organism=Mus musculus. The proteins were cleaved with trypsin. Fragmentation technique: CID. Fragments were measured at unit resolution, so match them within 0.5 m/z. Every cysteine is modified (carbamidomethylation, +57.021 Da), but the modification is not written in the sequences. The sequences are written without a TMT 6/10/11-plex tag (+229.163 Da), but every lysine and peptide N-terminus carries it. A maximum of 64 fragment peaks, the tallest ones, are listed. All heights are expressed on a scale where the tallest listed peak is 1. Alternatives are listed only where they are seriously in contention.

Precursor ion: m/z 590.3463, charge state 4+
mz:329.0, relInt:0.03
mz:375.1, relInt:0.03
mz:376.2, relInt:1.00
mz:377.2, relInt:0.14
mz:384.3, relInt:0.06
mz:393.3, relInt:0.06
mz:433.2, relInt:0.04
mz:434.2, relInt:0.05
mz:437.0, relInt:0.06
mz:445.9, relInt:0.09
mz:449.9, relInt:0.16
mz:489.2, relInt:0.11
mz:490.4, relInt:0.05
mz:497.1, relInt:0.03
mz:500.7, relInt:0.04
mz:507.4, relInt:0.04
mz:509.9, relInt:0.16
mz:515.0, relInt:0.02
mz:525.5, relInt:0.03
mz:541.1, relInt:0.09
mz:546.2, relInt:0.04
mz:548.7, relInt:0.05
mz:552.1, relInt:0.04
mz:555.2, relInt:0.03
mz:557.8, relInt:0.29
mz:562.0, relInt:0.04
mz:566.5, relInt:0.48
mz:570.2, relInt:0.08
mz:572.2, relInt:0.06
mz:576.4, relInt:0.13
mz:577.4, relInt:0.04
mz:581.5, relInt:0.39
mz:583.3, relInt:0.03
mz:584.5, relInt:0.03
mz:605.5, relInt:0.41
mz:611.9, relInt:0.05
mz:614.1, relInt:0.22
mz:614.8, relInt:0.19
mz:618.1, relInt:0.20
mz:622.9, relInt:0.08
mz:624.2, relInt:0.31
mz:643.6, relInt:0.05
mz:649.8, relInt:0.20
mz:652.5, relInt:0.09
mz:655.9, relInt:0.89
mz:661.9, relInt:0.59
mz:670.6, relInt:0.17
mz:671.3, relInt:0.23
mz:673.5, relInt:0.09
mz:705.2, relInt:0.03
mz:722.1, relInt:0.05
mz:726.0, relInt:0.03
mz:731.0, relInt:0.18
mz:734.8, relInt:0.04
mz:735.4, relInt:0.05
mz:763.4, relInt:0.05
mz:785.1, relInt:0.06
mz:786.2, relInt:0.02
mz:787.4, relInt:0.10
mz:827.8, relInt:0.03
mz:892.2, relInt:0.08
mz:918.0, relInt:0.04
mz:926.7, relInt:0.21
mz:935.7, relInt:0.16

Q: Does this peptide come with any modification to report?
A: No.

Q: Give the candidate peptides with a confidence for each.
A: VLQSQLDTLLQGQESIK
Probability: 99%

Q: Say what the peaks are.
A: y1+ at 376.2 | b10-H2O++ at 661.9 | y8++ at 566.5 | b9-H2O++ at 605.5 | b10++ at 671.3 | b15-H2O++ at 926.7 | y11++ at 731.0 | b6++ at 449.9 | y7++ at 509.9 | b15++ at 935.7 | y1+ M+1 at 377.2 | y3+ at 576.4 | y2+ at 489.2 | y12++ at 787.4 | y6++ at 445.9 | y10++ at 673.5 | b14++ at 892.2 | y9++ at 622.9 | y2+ M+1 at 490.4 | y3+ M+1 at 577.4

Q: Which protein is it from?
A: Tripartite motif-containing protein 2 (Trim2, Q9ESN6), residues 236 to 252; the same sequence is also encoded elsewhere (other genes: 1).

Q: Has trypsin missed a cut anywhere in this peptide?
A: Zero.